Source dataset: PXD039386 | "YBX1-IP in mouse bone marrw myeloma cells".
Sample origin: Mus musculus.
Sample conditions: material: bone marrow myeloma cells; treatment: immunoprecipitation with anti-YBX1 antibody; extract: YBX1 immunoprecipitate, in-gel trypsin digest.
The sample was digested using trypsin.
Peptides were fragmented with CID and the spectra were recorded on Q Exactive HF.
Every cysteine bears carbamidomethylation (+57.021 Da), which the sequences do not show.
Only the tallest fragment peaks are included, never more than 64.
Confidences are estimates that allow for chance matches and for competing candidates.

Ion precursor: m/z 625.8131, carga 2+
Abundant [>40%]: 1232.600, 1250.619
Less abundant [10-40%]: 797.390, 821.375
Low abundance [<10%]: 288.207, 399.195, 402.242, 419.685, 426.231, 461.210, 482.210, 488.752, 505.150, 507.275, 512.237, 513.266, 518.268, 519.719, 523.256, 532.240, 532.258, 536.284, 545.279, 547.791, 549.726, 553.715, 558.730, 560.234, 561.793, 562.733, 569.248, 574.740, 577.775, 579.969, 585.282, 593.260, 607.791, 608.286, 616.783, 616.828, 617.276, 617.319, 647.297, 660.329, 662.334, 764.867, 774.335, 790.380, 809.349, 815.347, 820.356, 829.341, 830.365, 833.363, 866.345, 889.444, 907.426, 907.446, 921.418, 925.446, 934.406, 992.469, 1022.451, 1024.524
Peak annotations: y2 +IR (288.207) | y3 +N (402.242) | y5 +EE (660.329) | y6 +H (797.390) | y6++ (399.195) | y7 +Q (925.446) | y8 +V (1024.524) | b8++ (482.210) | y7-H2O (907.446)
Best match: EPVQHEENIR
Confidence: favoured, 80%
Also possible: something unlisted [outside chance, 20%]